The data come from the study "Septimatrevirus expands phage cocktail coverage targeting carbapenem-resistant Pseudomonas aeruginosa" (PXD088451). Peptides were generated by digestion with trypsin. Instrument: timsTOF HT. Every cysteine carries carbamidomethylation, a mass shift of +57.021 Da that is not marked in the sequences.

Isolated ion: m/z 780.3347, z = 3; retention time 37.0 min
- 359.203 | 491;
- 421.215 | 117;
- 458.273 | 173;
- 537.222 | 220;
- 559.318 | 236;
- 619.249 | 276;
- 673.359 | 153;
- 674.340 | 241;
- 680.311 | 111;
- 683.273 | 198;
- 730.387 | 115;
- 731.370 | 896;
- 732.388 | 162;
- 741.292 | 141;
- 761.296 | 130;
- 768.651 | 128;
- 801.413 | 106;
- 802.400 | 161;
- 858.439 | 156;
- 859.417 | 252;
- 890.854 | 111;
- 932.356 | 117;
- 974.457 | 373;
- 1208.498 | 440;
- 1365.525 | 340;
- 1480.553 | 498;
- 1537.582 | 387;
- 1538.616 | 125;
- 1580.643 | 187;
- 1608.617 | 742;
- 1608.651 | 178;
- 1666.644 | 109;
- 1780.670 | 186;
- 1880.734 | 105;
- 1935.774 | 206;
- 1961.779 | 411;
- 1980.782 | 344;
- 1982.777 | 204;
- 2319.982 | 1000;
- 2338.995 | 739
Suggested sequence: FTGNHAQSDDYEDGAGN(deam)TVPSR (prob. 85%)
Modifications: deamidation on N17
Formula: C96H139N29O40
Calculated monoisotopic mass: 2337.9734 Da
Cleavages seen: 9 of 21
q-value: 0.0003
Observed mass: 2337.982 Da
Order not fixed by the main ion series: F1-D10, Y11-E12, P20-R22
Matched peaks: {"359.203": "y3+", "421.215": "y9-H2O++", "458.273": "y4+", "537.222": "b10++", "559.318": "y5+", "674.340": "y6+", "683.273": "b12++", "731.370": "y7+", "802.400": "y8+", "859.417": "y9+", "890.854": "b17++", "932.356": "b18-H2O++", "974.457": "y10+", "1365.525": "b12+", "1480.553": "b13+", "1537.582": "b14+", "1608.617": "b15+", "1780.670": "b17+", "1980.782": "b19+"}